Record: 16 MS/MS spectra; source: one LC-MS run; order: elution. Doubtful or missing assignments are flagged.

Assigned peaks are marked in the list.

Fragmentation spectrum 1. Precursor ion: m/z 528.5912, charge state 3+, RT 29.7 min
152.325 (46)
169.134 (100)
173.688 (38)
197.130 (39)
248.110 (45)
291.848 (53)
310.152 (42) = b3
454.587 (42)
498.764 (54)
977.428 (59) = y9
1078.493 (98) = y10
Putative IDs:
#1 ATHPVTSGSERPC[Carbamidomethyl]GK	about even, 60%

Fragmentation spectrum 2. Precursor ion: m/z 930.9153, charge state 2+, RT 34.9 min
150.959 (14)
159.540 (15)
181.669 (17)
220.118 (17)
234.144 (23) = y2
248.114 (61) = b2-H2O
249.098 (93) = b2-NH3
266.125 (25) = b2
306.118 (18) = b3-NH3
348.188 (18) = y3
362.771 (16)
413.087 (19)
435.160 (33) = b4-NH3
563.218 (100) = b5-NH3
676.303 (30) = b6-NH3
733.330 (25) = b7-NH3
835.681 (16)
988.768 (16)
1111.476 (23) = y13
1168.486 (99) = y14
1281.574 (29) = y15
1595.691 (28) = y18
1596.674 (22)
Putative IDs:
#1 QHGEQLGGGGSGGGGYNNSK	highly likely, 90%
PTMs: none | Molecular formula: C74H113N27O30 | Theoretical neutral mass: 1859.8147 Da | Bond coverage: 6 of 19 | Order not shown by the fragments: Q1-H2, G3-Q5, G8-N17, S19-K20

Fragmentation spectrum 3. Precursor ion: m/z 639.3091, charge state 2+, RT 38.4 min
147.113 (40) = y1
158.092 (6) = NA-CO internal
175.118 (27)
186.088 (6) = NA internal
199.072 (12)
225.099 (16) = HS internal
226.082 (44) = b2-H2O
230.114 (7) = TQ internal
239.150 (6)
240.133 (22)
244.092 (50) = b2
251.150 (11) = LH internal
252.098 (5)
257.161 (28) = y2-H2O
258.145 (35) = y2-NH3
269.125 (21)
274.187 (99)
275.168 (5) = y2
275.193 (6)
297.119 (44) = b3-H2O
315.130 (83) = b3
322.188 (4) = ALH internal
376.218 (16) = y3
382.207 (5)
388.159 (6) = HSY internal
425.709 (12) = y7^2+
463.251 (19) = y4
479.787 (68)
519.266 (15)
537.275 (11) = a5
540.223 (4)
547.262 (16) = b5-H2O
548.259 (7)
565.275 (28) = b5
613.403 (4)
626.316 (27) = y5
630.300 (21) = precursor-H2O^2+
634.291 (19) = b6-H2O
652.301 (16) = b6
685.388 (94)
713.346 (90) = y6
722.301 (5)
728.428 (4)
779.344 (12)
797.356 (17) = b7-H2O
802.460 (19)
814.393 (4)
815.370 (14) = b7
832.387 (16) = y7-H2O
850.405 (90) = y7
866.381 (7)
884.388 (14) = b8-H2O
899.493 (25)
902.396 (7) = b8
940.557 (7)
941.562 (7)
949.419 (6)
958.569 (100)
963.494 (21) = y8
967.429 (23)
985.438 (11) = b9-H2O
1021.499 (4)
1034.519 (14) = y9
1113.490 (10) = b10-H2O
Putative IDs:
#1 ENALHSYSTQK	almost certain, 99%
PTMs: none | Molecular formula: C54H84N16O20 | Theoretical neutral mass: 1276.6048 Da | Bond coverage: 9 of 10 | Order not shown by the fragments: E1-N2

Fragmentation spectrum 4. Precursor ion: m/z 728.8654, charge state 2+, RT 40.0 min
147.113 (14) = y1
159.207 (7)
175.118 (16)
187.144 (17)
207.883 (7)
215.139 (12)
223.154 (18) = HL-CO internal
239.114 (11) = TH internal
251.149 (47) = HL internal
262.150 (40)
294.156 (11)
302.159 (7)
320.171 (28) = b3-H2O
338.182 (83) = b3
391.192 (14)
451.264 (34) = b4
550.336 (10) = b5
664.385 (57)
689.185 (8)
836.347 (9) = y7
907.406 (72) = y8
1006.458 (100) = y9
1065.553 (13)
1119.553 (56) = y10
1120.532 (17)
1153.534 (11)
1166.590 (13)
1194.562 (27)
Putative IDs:
#1 VTHLVANC[Carbamidomethyl]TQGEK	highly likely, 90%
PTMs: carbamidomethylation on C8 | Molecular formula: C60H101N19O21S | Theoretical neutral mass: 1455.7140 Da | Bond coverage: 5 of 12 | Order not shown by the fragments: V1-H3, N7-E12

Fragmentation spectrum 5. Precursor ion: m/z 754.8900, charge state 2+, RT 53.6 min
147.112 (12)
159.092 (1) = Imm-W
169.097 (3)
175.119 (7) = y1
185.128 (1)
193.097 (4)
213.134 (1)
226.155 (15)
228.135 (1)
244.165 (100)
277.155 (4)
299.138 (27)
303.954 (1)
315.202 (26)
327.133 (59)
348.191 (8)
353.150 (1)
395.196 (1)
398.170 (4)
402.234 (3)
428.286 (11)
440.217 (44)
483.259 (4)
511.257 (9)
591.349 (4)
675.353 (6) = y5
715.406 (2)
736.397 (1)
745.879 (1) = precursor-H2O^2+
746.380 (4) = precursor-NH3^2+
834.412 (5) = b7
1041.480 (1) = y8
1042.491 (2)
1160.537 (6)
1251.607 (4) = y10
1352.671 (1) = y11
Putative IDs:
#1 RTPLHNDNSWIR	highly likely, 90%
PTMs: none | Molecular formula: C65H101N23O19 | Theoretical neutral mass: 1507.7644 Da | Bond coverage: 5 of 11 | Order not shown by the fragments: P3-L4, H5-D7, N8-I11

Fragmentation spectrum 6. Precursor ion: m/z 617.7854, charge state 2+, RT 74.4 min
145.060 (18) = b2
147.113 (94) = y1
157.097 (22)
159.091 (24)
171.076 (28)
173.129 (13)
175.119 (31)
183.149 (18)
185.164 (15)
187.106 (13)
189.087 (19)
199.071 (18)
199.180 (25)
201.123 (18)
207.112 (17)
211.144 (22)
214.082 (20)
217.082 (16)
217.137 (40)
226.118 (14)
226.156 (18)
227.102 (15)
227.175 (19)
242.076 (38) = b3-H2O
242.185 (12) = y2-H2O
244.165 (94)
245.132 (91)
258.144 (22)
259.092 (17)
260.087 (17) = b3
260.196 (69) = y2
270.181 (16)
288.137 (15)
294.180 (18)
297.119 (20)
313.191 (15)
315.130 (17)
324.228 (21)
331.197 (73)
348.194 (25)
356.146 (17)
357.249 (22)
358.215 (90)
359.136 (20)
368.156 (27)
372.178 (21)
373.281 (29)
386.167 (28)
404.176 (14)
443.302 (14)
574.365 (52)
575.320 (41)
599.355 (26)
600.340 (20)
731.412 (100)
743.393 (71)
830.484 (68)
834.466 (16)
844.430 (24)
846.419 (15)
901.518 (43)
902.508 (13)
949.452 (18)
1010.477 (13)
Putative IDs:
#1 SGDHC[Carbamidomethyl]HPPSIK	highly likely, 85%
PTMs: carbamidomethylation on C5 | Molecular formula: C51H79N17O17S | Theoretical neutral mass: 1233.5561 Da | Bond coverage: 4 of 10 | Order not shown by the fragments: S1-G2, H4-S9

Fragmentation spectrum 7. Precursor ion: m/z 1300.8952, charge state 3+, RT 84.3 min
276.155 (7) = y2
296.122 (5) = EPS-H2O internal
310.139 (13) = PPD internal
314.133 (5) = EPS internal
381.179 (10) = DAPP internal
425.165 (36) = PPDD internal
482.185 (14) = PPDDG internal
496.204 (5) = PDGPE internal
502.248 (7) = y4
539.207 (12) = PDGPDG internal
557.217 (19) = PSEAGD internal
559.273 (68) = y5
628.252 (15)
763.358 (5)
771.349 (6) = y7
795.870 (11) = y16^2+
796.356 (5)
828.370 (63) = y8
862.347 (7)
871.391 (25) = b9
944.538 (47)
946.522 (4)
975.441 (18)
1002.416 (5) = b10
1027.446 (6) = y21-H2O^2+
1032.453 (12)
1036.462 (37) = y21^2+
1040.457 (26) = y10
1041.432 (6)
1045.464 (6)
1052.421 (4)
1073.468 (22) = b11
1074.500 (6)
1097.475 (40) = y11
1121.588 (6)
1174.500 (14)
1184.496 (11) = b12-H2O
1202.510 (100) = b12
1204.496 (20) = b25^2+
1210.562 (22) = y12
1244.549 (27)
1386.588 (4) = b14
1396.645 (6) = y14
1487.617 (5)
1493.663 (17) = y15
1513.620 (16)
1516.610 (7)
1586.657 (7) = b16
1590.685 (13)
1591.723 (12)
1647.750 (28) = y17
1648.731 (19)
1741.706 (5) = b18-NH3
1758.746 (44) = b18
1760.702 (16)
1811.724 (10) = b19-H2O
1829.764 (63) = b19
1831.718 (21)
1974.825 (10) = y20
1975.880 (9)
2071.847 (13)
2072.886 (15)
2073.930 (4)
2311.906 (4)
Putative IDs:
#1 EELRGGGGDMAEPSEAGDAPPDDGPPGELGPDGPDGPEEK	almost certain, 99%
PTMs: none | Molecular formula: C160H242N44O68S | Theoretical neutral mass: 3899.6552 Da | Bond coverage: 21 of 39 | Order not shown by the fragments: E1-D9, P13-S14, E15-A16, G17-D18, P21-D23, G27-E28, P31-D32, P34-D35, P37-E38, E39-K40

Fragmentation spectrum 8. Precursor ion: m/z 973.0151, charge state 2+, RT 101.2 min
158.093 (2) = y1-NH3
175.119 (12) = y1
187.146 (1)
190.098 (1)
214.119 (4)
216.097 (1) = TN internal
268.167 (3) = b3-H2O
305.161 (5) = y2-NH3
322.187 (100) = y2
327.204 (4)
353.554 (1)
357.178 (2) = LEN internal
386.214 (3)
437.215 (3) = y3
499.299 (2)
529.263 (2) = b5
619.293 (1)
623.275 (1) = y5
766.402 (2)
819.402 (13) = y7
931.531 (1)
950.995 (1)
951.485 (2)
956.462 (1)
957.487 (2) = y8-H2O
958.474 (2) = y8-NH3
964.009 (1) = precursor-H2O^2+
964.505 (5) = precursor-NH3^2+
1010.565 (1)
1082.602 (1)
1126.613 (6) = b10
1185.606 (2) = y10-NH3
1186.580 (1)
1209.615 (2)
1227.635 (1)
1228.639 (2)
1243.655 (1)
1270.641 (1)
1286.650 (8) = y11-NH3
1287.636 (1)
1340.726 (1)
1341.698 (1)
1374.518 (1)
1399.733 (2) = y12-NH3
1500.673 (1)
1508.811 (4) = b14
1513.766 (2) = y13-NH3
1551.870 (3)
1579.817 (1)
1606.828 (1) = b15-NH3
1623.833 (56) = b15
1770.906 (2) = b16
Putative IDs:
#1 ATLENITNLRPVGEDFR	highly likely, 90%
PTMs: none | Molecular formula: C84H137N25O28 | Theoretical neutral mass: 1944.0065 Da | Bond coverage: 6 of 16 | Order not shown by the fragments: A1-N5, I6-R10, P11-V12, G13-E14

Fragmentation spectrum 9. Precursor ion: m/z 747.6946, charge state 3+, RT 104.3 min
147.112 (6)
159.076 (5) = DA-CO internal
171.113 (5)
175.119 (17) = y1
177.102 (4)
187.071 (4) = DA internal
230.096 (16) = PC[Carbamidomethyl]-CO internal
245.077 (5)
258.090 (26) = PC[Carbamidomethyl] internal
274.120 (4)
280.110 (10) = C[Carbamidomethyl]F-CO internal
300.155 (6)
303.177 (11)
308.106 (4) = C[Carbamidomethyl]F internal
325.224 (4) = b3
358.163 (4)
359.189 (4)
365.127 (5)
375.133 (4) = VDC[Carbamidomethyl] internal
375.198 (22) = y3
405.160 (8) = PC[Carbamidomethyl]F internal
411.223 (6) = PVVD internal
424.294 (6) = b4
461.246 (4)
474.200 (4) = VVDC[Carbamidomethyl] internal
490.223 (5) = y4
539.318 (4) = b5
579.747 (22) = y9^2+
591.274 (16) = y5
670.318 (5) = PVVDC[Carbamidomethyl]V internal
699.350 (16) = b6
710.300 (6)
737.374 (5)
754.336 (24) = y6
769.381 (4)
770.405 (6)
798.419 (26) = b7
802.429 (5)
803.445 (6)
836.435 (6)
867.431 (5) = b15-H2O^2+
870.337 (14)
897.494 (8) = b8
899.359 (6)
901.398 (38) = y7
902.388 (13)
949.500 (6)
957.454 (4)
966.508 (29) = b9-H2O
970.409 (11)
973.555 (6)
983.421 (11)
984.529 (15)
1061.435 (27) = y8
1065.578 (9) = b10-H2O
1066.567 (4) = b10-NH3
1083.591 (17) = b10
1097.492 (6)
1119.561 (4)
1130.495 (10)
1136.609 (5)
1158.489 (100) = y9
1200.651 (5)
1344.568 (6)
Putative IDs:
#1 KPVVDC[Carbamidomethyl]VVSVPC[Carbamidomethyl]FYTDAER	almost certain, 99%
PTMs: carbamidomethylation on C6 and carbamidomethylation on C12 | Molecular formula: C98H153N25O31S2 | Theoretical neutral mass: 2240.0606 Da | Bond coverage: 14 of 18 | Order not shown by the fragments: K1-V3, S9-V10, A17-E18

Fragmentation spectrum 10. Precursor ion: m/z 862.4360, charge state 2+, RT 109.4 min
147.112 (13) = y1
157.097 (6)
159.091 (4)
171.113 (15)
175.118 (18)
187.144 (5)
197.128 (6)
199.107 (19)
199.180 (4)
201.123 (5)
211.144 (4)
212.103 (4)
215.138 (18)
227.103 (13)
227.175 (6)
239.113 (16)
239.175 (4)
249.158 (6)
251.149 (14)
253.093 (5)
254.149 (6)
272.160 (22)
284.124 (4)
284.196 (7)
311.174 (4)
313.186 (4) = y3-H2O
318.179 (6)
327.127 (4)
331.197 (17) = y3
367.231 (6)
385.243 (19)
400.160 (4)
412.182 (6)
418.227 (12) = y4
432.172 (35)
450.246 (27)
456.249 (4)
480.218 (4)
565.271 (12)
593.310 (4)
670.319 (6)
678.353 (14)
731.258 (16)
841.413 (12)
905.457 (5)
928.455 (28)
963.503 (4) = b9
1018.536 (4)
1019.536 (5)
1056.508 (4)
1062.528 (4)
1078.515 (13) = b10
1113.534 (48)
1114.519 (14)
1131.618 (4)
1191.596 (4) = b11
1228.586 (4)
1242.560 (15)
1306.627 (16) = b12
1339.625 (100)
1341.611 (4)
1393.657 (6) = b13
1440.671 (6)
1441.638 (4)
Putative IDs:
#1 RGIGGIFFDDLDSPSK	highly likely, 90%
PTMs: none | Molecular formula: C77H118N20O25 | Theoretical neutral mass: 1722.8577 Da | Bond coverage: 6 of 15 | Order not shown by the fragments: R1-D9, P14-S15

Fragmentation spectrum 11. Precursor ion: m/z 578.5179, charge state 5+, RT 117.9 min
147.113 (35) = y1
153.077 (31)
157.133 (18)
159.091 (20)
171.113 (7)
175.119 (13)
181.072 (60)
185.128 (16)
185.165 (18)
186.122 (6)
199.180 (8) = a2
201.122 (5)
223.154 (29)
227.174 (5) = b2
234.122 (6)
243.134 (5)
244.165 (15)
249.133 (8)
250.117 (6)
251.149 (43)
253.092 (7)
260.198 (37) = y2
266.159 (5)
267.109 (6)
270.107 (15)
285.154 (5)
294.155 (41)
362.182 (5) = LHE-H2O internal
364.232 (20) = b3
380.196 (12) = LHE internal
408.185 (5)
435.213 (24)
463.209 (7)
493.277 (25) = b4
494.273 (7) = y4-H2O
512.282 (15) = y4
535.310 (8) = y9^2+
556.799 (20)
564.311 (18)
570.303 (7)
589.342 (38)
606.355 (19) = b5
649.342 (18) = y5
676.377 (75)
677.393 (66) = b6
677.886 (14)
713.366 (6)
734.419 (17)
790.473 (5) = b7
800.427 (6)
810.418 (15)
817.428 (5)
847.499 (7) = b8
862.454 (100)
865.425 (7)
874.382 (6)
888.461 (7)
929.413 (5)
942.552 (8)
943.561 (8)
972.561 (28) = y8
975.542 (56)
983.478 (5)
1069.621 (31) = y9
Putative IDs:
#1 ILHEIALGVNYLHNMTPPLLHHDLK	almost certain, 99%
PTMs: none | Molecular formula: C133H210N36O34S | Theoretical neutral mass: 2887.5531 Da | Bond coverage: 13 of 24 | Order not shown by the fragments: V9-T16, P18-L20, H22-D23

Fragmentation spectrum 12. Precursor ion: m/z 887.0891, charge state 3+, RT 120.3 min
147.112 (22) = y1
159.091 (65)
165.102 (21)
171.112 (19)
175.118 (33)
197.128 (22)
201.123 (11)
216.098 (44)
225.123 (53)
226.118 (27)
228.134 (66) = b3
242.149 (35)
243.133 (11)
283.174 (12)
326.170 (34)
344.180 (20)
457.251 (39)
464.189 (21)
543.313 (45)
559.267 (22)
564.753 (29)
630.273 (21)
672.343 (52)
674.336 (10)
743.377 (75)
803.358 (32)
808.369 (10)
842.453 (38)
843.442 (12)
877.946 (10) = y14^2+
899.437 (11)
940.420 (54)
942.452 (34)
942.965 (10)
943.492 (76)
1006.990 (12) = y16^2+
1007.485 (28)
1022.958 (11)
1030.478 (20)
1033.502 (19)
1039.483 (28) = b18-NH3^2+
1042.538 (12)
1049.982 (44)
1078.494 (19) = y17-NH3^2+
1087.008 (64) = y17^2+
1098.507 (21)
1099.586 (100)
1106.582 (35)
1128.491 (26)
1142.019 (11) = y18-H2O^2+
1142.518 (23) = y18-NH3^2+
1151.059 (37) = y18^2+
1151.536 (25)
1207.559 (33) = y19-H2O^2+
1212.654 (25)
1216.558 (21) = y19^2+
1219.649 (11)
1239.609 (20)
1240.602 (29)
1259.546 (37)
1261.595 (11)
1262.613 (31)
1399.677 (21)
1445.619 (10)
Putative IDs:
#1 GGLMQC[Carbamidomethyl]EELIAYLRDESEFRDK	highly likely, 90%
PTMs: carbamidomethylation on C6 | Molecular formula: C113H179N31O39S2 | Theoretical neutral mass: 2658.2418 Da | Bond coverage: 6 of 21 | Order not shown by the fragments: G1-L3, L9-D21

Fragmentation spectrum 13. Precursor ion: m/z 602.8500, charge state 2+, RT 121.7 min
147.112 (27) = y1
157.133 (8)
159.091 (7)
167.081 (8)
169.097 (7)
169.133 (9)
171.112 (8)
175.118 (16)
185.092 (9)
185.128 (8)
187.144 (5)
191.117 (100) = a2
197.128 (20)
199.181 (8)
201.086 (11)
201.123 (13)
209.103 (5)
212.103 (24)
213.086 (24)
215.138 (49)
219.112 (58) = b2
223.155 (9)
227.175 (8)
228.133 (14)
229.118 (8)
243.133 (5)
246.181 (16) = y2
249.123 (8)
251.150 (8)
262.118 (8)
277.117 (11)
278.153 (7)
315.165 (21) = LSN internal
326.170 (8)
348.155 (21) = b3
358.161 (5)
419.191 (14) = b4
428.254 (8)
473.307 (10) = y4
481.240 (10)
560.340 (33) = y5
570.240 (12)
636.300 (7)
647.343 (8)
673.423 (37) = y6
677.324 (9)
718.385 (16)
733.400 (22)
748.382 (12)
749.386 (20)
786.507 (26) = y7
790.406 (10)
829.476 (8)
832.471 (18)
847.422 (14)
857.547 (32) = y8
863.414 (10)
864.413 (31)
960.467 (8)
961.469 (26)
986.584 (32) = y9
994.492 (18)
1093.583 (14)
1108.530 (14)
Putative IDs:
#1 AFEALLSNIVK	highly likely, 90%
PTMs: none | Molecular formula: C56H93N13O16 | Theoretical neutral mass: 1203.6863 Da | Bond coverage: 8 of 10 | Order not shown by the fragments: A1-F2, N8-I9

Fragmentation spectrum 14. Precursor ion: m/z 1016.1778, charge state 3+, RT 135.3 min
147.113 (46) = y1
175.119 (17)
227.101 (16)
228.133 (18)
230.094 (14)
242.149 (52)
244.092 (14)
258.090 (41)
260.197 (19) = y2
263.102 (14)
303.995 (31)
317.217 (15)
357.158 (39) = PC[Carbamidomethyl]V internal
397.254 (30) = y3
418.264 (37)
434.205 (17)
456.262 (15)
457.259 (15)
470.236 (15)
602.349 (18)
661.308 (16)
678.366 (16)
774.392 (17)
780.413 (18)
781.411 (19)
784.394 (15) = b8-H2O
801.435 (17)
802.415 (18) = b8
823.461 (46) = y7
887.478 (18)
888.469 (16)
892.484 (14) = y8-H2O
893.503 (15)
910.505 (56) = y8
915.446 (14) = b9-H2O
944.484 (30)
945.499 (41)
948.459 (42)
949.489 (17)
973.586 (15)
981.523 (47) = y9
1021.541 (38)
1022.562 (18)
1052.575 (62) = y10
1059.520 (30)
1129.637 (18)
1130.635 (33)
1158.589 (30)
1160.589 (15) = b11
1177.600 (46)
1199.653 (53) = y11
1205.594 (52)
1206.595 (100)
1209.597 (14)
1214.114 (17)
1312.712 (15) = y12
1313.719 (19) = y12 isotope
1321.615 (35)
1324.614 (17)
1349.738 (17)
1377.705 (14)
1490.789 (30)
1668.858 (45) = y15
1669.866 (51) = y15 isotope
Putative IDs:
#1 TAGSVC[Carbamidomethyl]LLMQVSMPC[Carbamidomethyl]VLFAASPSELHLK	highly likely, 90%
PTMs: carbamidomethylation on C6 and carbamidomethylation on C15 | Molecular formula: C133H220N34O39S4 | Theoretical neutral mass: 3045.5160 Da | Bond coverage: 12 of 27 | Order not shown by the fragments: T1-L8, M9-V11, S12-M13, P14-V16, P22-L25

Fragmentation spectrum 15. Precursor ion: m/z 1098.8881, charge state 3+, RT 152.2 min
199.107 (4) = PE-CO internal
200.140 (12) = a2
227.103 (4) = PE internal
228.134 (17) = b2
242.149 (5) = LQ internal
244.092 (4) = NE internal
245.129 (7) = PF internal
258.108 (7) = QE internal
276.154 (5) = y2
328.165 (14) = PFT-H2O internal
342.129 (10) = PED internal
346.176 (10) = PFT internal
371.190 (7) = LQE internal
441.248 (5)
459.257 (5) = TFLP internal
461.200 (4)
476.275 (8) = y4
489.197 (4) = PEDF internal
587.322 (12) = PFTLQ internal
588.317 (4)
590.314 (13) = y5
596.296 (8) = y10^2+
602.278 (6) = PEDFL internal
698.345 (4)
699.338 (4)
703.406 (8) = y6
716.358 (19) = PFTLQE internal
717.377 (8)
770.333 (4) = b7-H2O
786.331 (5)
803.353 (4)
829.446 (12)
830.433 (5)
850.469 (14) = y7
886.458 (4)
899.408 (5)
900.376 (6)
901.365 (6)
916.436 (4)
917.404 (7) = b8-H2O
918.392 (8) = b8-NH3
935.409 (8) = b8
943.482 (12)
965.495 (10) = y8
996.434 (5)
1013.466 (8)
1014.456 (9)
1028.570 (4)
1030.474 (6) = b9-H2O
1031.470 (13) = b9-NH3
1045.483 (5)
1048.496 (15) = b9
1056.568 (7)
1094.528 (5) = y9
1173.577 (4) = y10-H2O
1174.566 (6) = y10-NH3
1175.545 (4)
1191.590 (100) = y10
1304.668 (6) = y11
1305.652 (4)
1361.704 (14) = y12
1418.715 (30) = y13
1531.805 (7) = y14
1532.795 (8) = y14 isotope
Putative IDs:
#1 NLNEDTTFLPFTLQELGGLPEDFLNSLEK	almost certain, 99%
PTMs: none | Molecular formula: C149H228N34O50 | Theoretical neutral mass: 3293.6344 Da | Bond coverage: 15 of 28 | Order not shown by the fragments: N1-L2, N3-F8, P10-E15, S26-L27, E28-K29

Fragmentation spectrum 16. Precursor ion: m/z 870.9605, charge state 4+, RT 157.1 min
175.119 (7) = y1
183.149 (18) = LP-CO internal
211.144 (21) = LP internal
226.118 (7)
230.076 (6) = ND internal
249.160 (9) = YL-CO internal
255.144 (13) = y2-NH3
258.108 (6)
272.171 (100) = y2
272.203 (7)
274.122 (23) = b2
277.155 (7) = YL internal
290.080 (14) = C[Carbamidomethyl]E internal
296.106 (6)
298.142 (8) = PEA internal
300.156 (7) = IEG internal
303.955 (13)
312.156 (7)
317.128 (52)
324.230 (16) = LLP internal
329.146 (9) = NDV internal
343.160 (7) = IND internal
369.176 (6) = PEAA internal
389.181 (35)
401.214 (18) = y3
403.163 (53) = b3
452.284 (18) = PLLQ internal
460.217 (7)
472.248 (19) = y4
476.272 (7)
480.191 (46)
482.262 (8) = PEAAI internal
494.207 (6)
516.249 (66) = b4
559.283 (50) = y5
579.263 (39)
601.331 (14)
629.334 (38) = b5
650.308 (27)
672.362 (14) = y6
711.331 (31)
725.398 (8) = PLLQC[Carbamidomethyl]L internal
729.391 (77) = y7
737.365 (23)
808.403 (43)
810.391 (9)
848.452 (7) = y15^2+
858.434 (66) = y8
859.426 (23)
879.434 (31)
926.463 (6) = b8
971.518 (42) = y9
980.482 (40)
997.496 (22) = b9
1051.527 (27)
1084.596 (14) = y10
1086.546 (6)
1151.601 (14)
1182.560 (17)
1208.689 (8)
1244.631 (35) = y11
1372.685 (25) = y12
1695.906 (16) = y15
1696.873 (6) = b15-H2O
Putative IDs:
#1 IC[Carbamidomethyl]ELLPEAAINDVYLAPLLQC[Carbamidomethyl]LIEGLSAEPR	almost certain, 99%
PTMs: carbamidomethylation on C2 and carbamidomethylation on C21 | Molecular formula: C155H254N38O48S2 | Theoretical neutral mass: 3479.8044 Da | Bond coverage: 19 of 30 | Order not shown by the fragments: I1-C2, P6-A8, I10-A16, P17-L19

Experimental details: Organism of origin: Homo sapiens. Tryptic digests of meningeal cells; about 3 µg peptides on an Ultimate 3000 RSLCnano with in-house C18 column and 140 min gradient, coupled to a Q Exactive HF; data-dependent top-16 acquisition, positive mode, HCD. Conditions of this sample: material: primary meningeal cells; extract: tryptic digest, total proteome. Protease used: trypsin. For these measurements the instrument was Q Exactive HF.